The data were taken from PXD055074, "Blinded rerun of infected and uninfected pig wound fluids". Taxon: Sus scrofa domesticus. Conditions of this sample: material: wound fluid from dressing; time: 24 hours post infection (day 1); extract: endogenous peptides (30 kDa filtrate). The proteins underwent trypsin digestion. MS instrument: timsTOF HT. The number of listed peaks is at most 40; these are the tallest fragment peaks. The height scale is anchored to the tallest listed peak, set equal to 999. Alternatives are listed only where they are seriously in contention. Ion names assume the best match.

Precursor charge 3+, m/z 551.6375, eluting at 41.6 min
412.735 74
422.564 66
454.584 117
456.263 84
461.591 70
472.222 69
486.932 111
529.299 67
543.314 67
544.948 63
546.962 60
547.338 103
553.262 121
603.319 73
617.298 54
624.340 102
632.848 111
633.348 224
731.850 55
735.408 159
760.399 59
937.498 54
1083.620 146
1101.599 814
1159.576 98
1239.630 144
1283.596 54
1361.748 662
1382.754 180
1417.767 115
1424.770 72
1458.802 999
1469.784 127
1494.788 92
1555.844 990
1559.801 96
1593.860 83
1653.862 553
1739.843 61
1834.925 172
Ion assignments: none made
Match: no confident match